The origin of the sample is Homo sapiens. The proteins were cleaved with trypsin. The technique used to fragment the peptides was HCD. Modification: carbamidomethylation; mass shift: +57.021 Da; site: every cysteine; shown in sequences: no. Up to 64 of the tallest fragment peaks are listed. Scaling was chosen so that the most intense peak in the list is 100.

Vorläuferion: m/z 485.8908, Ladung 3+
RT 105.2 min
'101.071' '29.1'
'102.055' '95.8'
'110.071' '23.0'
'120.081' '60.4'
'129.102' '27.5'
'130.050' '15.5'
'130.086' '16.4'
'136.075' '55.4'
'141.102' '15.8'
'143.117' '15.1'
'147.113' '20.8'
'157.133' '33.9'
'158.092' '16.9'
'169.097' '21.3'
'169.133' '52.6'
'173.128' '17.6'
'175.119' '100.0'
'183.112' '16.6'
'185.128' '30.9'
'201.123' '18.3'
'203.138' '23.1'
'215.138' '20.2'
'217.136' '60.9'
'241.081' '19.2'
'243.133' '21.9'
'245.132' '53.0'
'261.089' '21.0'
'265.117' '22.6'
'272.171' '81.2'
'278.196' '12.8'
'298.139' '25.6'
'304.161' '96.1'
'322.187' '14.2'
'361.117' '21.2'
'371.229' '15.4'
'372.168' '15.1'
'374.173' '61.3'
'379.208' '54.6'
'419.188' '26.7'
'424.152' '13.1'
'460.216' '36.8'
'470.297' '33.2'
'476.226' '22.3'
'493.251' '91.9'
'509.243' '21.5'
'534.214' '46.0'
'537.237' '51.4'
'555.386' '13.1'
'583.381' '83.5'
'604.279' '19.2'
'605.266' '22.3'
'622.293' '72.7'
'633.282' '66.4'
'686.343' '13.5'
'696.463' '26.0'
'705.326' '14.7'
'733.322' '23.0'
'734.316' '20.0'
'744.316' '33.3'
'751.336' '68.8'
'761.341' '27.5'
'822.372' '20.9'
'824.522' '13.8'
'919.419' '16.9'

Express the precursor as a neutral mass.
M = (m/z − 1.00728) × 3 = 1454.651 Da.

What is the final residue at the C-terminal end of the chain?
R = arginine.

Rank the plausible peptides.
LMEYPAEENGFR
Est. probability: 99%

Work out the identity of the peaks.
{"y1": 175.119, "imm. E": 102.055, "y4": 493.251, "y5": 622.293, "y6": 751.336, "b3": 374.173, "a2": 217.136, "imm. F": 120.081, "imm. Y": 136.075, "y3": 379.208, "b2": 245.132, "b4": 537.237, "y8²⁺": 460.216, "internal PAE": 298.139, "y6-H2O": 733.322, "y5-NH3": 605.266, "y4-NH3": 476.226, "a4": 509.243, "internal PA": 169.097, "internal ME": 261.089, "y7": 822.372, "y6-NH3": 734.316, "y5-H2O": 604.279, "y1-NH3": 158.092, "y8": 919.419, "internal PA-CO": 141.102, "b6": 705.326, "y2": 322.187, "internal MEY": 424.152}

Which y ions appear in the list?
y1, y2, y3, y4, y5, y6, y7 and y8.